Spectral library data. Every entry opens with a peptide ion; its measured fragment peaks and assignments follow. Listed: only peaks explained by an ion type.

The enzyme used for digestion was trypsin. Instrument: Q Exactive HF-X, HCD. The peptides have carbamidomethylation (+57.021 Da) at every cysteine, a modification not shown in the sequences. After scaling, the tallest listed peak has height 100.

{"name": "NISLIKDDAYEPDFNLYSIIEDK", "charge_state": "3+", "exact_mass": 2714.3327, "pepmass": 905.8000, "productMz": [102.057, 120.083, 129.104, 130.088, 136.078, 147.115, 183.115, 185.094, 199.184, 200.142, 201.126, 213.090, 227.179, 228.138, 262.145, 293.118, 297.159, 314.211, 315.170, 360.160, 373.175, 391.188, 410.245, 428.253, 430.199, 474.203, 504.274, 541.343, 587.289, 617.363, 704.397, 718.863, 727.374, 867.460, 899.491, 924.960, 970.534, 980.546, 1094.587, 1133.593, 1241.655, 1244.635, 1262.641, 1356.690, 1436.703, 1437.714, 1453.741, 1582.792], "I": [14, 18, 15, 4, 53, 11, 9, 8, 4, 100, 6, 36, 6, 46, 23, 4, 15, 4, 9, 12, 12, 17, 24, 12, 5, 21, 28, 11, 15, 10, 33, 10, 50, 52, 6, 5, 25, 17, 27, 14, 14, 12, 29, 10, 4, 4, 45, 4], "annotation": ["immonium E", "immonium F", "y1-H2O", "y1-NH3", "immonium Y", "y1", "internal IS-H2O", "internal PD-CO", "internal LI-CO", "a2", "internal IS", "internal PD", "internal LI", "b2", "y2", "internal YE", "b3-H2O", "internal ISL", "b3", "internal PDF", "y3-H2O", "y3", "b4-H2O", "b4", "internal KDDA", "internal PDFN", "y4", "b5", "internal PDFNL", "y5", "y6", "y12-NH3++", "y12++", "y7", "b8", "b16++", "b9", "y8", "y9", "b10", "y10", "b11-H2O", "b11", "y11", "y12-NH3", "y12-NH3 isotope", "y12", "y13"]}
Estimated confidence: secure

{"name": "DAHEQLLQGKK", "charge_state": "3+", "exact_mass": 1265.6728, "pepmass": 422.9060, "productMz": [101.073, 101.109, 102.057, 110.073, 129.104, 130.088, 147.115, 159.079, 222.138, 275.211, 291.124, 306.122, 314.185, 324.135, 332.235, 395.171, 417.225, 443.268, 453.179, 460.295, 463.286, 540.818, 553.242, 573.378, 581.240, 677.303, 694.326, 807.404], "I": [7, 4, 10, 39, 100, 31, 49, 8, 7, 6, 4, 4, 4, 8, 18, 4, 5, 32, 12, 29, 4, 9, 3, 20, 48, 7, 36, 5], "annotation": ["immonium Q", "immonium K", "immonium E", "immonium H", "y1-H2O", "y1-NH3", "y1", "a2", "y4-NH3++", "y2", "b5++", "b3-H2O", "internal QGK", "b3", "y3", "internal HEQ", "p-NH3+++", "y4-NH3", "b4", "y4", "y8-H2O++", "y9++", "a5", "y5", "b5", "b6-NH3", "b6", "b7"]}
Estimated confidence: secure